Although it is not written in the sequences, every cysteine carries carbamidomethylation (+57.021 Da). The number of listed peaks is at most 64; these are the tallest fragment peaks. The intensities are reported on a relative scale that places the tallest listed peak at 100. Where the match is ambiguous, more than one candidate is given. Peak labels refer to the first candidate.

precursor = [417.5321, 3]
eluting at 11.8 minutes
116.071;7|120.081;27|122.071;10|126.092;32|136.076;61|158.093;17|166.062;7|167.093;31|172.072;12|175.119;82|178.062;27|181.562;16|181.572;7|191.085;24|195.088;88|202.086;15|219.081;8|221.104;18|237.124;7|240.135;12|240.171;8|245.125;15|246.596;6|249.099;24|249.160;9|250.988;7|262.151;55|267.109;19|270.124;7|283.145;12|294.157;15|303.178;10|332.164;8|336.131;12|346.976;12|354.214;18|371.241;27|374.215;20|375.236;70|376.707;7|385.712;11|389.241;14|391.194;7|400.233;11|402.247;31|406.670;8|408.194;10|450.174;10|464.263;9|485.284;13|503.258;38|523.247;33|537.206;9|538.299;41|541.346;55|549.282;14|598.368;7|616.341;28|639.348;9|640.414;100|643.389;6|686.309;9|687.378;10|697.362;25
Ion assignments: 136.076: imm(Y) | 158.093: y1-17 | 175.119: y1 | 245.125: y2-17 | 249.099: b2-18 | 262.151: y2 | 267.109: b2 | 336.131: b3-18 | 375.236: y3 | 450.174: b4-18 | 537.206: b5-18 | 538.299: y4 | 639.348: y5
Best hit: EHSNSGTYISR
How sure: 0.99
Other possibilities: none
Share of listed intensity explained: 31% | Backbone bonds with an ion: 6 of 10 | Organism: Saccharomyces cerevisiae | Observed mass: 1249.574 Da | Order taken from the database: E1-H2, S3-G6

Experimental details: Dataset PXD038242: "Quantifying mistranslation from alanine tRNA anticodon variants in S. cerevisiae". The analysed material came from Saccharomyces cerevisiae. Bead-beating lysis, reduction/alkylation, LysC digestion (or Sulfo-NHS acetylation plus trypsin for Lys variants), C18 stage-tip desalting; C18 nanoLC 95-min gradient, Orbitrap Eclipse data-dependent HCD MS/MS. Sample conditions: material: cells; medium: medium lacking leucine and uracil. Protease for the digest: trypsin. Data were collected with HCD fragmentation on Orbitrap Eclipse.